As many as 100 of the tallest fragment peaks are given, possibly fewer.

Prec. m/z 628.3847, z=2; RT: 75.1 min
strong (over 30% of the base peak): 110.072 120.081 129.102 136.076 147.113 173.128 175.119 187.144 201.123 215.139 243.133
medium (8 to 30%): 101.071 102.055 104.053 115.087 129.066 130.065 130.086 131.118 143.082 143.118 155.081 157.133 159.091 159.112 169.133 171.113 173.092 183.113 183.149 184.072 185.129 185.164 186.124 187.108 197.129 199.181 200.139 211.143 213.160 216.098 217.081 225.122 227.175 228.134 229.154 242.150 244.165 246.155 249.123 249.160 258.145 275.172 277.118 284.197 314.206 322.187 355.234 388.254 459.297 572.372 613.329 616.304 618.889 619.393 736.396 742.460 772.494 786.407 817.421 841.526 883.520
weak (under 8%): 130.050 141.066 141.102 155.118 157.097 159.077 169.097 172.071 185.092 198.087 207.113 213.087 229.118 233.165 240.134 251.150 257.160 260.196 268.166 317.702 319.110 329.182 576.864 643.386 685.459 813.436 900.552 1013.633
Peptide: ELLQSLLALQK
Confidence: high
Next best: none close
PTMs: none
Elemental formula: C57H102N14O17
Share of listed intensity explained: 25%
Cleavages seen: 9 of 10
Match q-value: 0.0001
Organism: Drosophila melanogaster
Observed mass: 1254.755 Da
Order taken from the database: E1-L2
Fragment matches:
Imm-Q 101.071
a1 102.055
y1-H2O 129.102
y1-NH3 130.086
y1 147.113
a2 215.139
b2-H2O 225.122
b2 243.133
y2-H2O 257.160
y2-NH3 258.145
y2 275.172
y3 388.254
y4 459.297
y5 572.372
y6 685.459
y7 772.494
y8-NH3 883.520
y8 900.552
y9 1013.633

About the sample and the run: The sample derives from Drosophila melanogaster. Protein digestion was performed with trypsin. The measurements used Q Exactive as the mass spectrometer and HCD for fragmentation.